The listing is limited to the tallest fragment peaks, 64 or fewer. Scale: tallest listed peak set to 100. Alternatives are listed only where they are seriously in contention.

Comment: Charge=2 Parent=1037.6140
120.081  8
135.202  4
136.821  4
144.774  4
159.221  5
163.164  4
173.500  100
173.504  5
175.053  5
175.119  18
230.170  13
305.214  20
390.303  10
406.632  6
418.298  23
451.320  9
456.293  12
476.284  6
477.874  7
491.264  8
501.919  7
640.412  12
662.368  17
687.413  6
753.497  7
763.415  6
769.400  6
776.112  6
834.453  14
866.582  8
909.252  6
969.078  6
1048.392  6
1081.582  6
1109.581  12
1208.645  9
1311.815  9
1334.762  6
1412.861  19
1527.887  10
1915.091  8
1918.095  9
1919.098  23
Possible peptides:
1) [+304.2071]-LEDTAFQVLLALPLAR | 99%
Error: -1.2 ppm
Source protein: Leucine-rich PPR motif-containing protein, mitochondrial (Lrpprc, Q5SGE0)
Position in protein: 349-364
Residues whose order the peaks leave open: F6-Q7, A11-L12, P13-A15
Peak labels: 418.30 b1, 305.21 tag ion, 1412.86 y13, 175.12 y1, 662.37 b3, 834.45 b5, 640.41 y6, 456.29 y4, 1109.58 b7, 390.30 a1, 1527.89 y14, 1208.65 b8, 1311.82 y12, 120.08 imm F, 866.58 y8, 753.50 y7, 763.42 b4, 1081.58 a7

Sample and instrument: The biological source of the sample is Rattus norvegicus. The sample: material: whole brain. enzyme=trypsin. These are HCD spectra acquired on Orbitrap Fusion.